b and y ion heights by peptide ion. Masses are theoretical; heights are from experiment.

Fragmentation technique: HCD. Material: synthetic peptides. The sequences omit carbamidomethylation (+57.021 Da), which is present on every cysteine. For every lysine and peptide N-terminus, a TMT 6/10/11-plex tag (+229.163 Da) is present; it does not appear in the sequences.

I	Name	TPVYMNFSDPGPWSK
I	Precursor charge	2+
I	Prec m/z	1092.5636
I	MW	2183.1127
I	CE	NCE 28
ProductMz	intensity	Annotation
900.514	10000	y6
1284.613	3501	b9
331.218	2900	b1
376.276	800	y1
527.339	800	b3
690.402	800	b4
927.458	800	y14²⁺
463.308	700	y2
821.443	600	b5
746.440	500	y4
1102.573	500	y8
935.486	400	b6
1015.541	400	y7
803.461	300	y5
1082.554	300	b7
1169.586	200	b8
1249.641	200	y9
1363.684	200	y10
1494.725	100	y11

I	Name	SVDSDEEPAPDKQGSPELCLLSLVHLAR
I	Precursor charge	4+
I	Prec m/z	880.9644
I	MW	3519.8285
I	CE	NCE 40
ProductMz	intensity	Annotation
991.442	10000	b7
733.357	9702	b5
795.484	8198	y7
862.399	7002	b6
531.298	6699	b3
908.568	6099	y8
1181.682	4199	y10
496.299	4099	y4
595.367	3301	y5
175.119	2700	y1
1021.652	2600	y9
708.452	2500	y6
317.202	1801	b1
416.271	1801	b2
1000.994	1801	b15²⁺
1114.042	1801	b17²⁺
1159.532	1801	b9
359.240	1700	y3
618.330	1700	b4
246.156	1100	y2
928.968	1100	b13²⁺
1520.862	1100	y13
1294.766	1000	y11
864.938	900	b12²⁺
957.478	900	b14²⁺
1250.599	900	b19²⁺
1371.611	900	b11
248.653	800	y4²⁺
1075.620	800	y17²⁺
1088.495	700	b8
1170.584	600	b18²⁺
398.245	500	y7²⁺
1423.809	300	y12
1664.915	300	y15
298.187	200	y5²⁺
717.415	200	y17³⁺

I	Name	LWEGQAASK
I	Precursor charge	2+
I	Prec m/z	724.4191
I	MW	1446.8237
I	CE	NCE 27
ProductMz	intensity	Annotation
343.254	10000	b1
790.462	6699	y6
658.376	5698	b3
1105.584	5000	y8
376.276	3601	y1
463.308	3301	y2
529.334	3301	b2
919.505	3101	y7
534.345	3000	y3
605.382	2800	y4
843.456	2200	b5
914.493	1801	b6
733.441	1100	y5
985.530	1100	b7
1072.562	1100	b8
553.296	600	y8²⁺

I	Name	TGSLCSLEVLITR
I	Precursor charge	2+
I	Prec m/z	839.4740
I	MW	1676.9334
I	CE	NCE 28
ProductMz	intensity	Annotation
175.119	10000	y1
601.403	8501	y5
331.218	8398	b1
588.355	5098	b4
1077.545	4900	b8
475.271	4800	b3
276.167	3899	y2
388.239	3301	b2
389.251	2800	y3
748.386	2700	b5
1090.593	2600	y9
1176.613	2400	b9
1347.730	2400	y12
502.335	2300	y4
645.858	2200	y11²⁺
835.418	1801	b6
948.502	1700	b7
1289.697	1600	b10
1290.709	1600	y11
730.446	1200	y6
1203.677	1000	y10
1503.829	900	b12

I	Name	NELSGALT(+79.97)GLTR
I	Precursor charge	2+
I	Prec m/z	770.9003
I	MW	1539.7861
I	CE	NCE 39
ProductMz	intensity	Annotation
473.256	10000	b2
175.119	7500	y1
801.430	6499	b6
446.272	5698	y4
344.213	5200	b1
730.393	4900	b5
586.340	4399	b3
673.372	2700	b4
276.167	1801	y2
914.514	1700	b7
389.251	600	y3

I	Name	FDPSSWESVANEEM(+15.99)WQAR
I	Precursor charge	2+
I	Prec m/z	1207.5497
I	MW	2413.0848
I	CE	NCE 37
ProductMz	intensity	Annotation
492.266	10000	b2
377.239	1300	b1
175.119	700	y1
1078.504	700	b7
763.382	600	b5
560.294	400	y4
676.350	400	b4
1165.536	400	b8
246.156	300	y2
949.462	300	b6
374.215	200	y3
589.318	200	b3
1264.605	200	b9
836.372	100	y6
1335.642	100	b10
1449.685	100	b11

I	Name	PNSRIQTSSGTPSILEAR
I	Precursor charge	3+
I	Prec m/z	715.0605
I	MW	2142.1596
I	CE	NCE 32
ProductMz	intensity	Annotation
246.156	10000	y2
949.513	10000	b16²⁺
175.119	7500	y1
771.907	7500	b13²⁺
828.449	7500	b14²⁺
679.865	5000	b11²⁺
785.452	5000	y7
688.399	2500	y6
884.991	2500	b15²⁺
985.031	2500	b17²⁺

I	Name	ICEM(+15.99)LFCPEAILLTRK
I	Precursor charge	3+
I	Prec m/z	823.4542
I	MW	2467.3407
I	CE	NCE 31
ProductMz	intensity	Annotation
343.254	10000	b1
522.361	6665	y7²⁺
635.408	6665	y9²⁺
1269.809	6665	y9
376.276	3333	y1
632.328	3333	b3
715.424	3333	y10²⁺
788.958	3333	y11²⁺
892.447	3333	b5
1039.515	3333	b6
1063.554	3333	y15²⁺
1199.546	3333	b7

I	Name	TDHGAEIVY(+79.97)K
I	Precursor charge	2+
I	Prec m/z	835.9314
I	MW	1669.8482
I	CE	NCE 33
ProductMz	intensity	Annotation
446.245	10000	b2
1225.618	2800	y8
840.405	2700	b6
619.305	2400	y2
583.304	2200	b3
831.458	2100	y4
1088.559	2000	y7
718.374	1899	y3
376.276	1801	y1
953.489	1400	b7
711.362	1300	b5
640.325	1200	b4
331.218	1100	b1
1052.557	1100	b8
613.313	900	y8²⁺
960.500	700	y5
1031.538	700	y6
670.826	400	y9²⁺
420.706	200	b6²⁺
477.248	200	b7²⁺

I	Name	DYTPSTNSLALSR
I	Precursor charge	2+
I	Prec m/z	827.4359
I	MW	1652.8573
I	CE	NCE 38
ProductMz	intensity	Annotation
345.197	10000	b1
609.308	4800	b3
508.260	4299	b2
175.119	4199	y1
1045.564	2900	y10
262.151	1100	y2
1309.675	1100	y12
446.272	800	y4
793.393	800	b5
375.235	600	y3
1095.516	600	b8
1146.611	600	y11
559.356	500	y5
646.388	500	y6
760.431	400	y7
894.441	400	b6
948.511	400	y9
1008.484	400	b7
861.479	300	y8
1279.637	300	b10
1208.600	200	b9
1479.753	200	b12